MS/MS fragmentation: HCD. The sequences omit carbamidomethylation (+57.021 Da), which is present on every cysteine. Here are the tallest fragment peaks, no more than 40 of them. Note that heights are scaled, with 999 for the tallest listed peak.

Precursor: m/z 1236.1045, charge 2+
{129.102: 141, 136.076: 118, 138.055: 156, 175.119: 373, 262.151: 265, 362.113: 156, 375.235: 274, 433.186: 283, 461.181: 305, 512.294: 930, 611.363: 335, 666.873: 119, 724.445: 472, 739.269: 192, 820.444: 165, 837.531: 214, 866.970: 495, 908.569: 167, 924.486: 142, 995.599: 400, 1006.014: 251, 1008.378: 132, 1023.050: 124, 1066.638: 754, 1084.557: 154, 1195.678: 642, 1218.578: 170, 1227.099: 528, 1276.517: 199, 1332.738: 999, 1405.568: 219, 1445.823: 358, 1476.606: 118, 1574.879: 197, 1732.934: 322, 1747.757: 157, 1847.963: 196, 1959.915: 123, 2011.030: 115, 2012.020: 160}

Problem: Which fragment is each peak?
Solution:
175.119,y1 +R
262.151,y2 +S
375.235,y3 +L
512.294,y4 +H
611.363,y5 +V
724.445,y6 +L
837.531,y7 +I
908.569,y8 +A
995.599,y9 +S
1066.638,y10 +A
1195.678,y11 +E
1332.738,y12 +H
666.873,y12++
1445.823,y13 +I
1574.879,y14 +E
1732.934,y16 +GT
866.970,y16++
1847.963,y17 +D
924.486,y17++
2011.030,y18 +Y
1006.014,y18++
362.113,b4
461.181,b5 +V
739.269,b7 +YD
1276.517,b12
1405.568,b13 +E
1476.606,b14 +A
1747.757,b17 +SAI
1959.915,b19 +LV
1008.378,b10-H2O
433.186,a5
1227.099,precursor-H2O++
136.076,Imm-Y
2012.020,y18 isotope

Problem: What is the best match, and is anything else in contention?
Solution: SGCGVYDGTEIHEASAILVHLSR (very high)

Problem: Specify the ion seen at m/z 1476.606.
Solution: The ion observed at m/z 1476.606 is b14. It represents the first 14 residues (SGCGVYDGTEIHEA), charge 1+.